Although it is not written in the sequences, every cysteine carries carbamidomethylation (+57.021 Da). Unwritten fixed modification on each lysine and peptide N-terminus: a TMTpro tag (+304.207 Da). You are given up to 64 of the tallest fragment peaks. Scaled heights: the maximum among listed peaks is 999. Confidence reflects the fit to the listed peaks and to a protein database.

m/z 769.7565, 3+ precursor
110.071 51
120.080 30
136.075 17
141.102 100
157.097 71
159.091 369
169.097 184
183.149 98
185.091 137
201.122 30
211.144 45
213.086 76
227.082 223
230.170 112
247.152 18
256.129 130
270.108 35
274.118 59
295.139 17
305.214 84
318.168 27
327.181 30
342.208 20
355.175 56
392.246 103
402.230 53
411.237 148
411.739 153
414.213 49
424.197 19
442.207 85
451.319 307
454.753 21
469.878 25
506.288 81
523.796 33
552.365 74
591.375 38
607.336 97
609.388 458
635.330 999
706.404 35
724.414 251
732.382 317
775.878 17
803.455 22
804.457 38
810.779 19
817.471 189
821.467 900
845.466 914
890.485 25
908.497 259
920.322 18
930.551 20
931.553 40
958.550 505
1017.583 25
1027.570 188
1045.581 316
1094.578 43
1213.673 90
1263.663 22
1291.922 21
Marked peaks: b3 at 635.330, b5 at 845.466, y5 at 821.467, b6 at 958.550, y3 at 609.388, imm(W) at 159.091, b4 at 732.382, b7 at 1045.581, y1 at 451.319, y6 at 908.497, y4 at 724.414, a5 at 817.471, b7-H2O at 1027.570, PA internal at 169.097, y5++ M+1 at 411.739, y5++ at 411.237, SP internal at 185.091, SPA internal at 256.129, b1 at 392.246, PA-CO internal at 141.102, PI-CO internal at 183.149, a3 at 607.336, b9 at 1213.673, SPAW internal at 442.207, cleaved tag at 305.214, b2 at 506.288, PD internal at 213.086, y2 at 552.365, SP-CO internal at 157.097, WS internal at 274.118, PAW internal at 355.175, y5-H2O++ at 402.230, PI internal at 211.144, y7 at 1094.578, y3-H2O at 591.375, y4-H2O at 706.404, PDG internal at 270.108, IS internal at 201.122, y6-H2O at 890.485, a7 at 1017.583, y5-H2O at 803.455, y6++ at 454.753, a6 at 930.551
Assignment: SNEPIISPAWSPDGTK 99%
Molecular formula: C91[13C]14H165N21[15N]4O32
Theoretical neutral mass: 2306.2404 Da
Measured neutral mass: 2306.248 Da
Cleavage: one end was not made by the enzyme
Residues the ladder does not order: P8-A9

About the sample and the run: Digestion was done with trypsin. Run on Orbitrap Exploris 480. Note that fragments of known charge are reported as if singly charged.